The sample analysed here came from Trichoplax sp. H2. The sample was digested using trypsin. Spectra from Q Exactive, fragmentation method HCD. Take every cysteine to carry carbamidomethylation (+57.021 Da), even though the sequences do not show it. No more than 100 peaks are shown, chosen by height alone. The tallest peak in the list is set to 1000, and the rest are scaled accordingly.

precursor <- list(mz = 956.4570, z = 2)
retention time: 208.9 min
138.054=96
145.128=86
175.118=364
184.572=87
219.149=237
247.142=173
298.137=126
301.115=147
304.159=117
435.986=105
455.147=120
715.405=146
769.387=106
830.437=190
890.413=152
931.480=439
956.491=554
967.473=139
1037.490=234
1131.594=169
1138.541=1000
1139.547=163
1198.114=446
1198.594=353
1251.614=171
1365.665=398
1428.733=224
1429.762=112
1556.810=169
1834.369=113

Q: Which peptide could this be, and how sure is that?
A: FVNGENITFQESELER - 99%

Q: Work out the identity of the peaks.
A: y1 at 175.118, a2 at 219.149, b2 at 247.142, NGE internal at 301.115, y2 at 304.159, y7 at 890.413, y8 at 1037.490, y9 at 1138.541, y9 iso1 at 1139.547, y10 at 1251.614, y11 at 1365.665

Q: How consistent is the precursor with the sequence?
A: The deviation from the calculated m/z of 956.4578 is -0.8 ppm.

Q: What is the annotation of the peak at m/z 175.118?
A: The ion observed at m/z 175.118 is y1. It represents the last residue (R), charge 1+.

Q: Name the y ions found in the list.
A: y1, y2, y7, y8, y9, y10 and y11.